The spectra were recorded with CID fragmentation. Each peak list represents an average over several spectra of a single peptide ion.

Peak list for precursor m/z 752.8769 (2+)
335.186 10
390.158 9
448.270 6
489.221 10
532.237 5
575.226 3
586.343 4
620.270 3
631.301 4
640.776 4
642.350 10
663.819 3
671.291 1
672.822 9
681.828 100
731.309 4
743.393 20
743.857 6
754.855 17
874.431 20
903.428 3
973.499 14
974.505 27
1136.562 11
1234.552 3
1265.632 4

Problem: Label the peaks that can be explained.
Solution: 335.186 y3, 390.158 internal PEY, 448.270 y4, 489.221 internal PEYV, 532.237 b5, 620.270 internal PEYVM, 631.301 b6, 642.350 y6, 672.822 y12-18^2, 681.828 y12^2, 743.393 y7, 743.857 precursor-18^2, 874.431 y8, 973.499 y9, 1136.562 y10

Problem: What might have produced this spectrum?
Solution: AAPEYVMTGHLTSK
ID confidence: confident

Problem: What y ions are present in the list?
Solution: y3, y4, y6, y7, y8, y9, y10 and y12.

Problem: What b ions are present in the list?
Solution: b5 and b6.

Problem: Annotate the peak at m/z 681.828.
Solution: The signal at m/z 681.828 corresponds to y12^2, namely the last 12 residues (PEYVMTGHLTSK), charge 2+.

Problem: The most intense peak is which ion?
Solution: The peak at m/z 681.828 belongs to y12^2, i.e. the last 12 residues (PEYVMTGHLTSK), charge 2+.